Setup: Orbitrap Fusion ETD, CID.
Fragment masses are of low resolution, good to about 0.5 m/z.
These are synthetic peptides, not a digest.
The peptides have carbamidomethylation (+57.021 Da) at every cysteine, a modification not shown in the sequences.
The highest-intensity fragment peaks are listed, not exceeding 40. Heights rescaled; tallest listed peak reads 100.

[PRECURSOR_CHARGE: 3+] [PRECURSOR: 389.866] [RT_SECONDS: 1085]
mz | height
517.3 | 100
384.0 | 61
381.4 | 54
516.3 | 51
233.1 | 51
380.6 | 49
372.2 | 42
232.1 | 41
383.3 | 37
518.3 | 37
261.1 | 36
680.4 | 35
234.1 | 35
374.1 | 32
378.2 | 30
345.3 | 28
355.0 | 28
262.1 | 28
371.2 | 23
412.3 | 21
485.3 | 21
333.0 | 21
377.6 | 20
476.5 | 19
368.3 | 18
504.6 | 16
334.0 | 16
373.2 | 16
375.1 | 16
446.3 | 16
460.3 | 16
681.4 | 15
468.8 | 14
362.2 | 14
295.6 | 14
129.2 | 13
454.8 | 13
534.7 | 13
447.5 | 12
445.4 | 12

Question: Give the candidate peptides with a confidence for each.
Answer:
1) VVHAGEDDLGR (prob. 99%)

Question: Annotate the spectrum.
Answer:
ion	m/z
y2	232.1
y3	345.3
b7(2+)	355.0
y7(2+)	381.4
parent-H2O(3+)	384.0
b8(2+)	412.3
b5-H2O	446.3
y4	460.3
b9(2+)	468.8
y9(2+)	485.3
y10(2+)	534.7

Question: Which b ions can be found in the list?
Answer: b7, b8 and b9.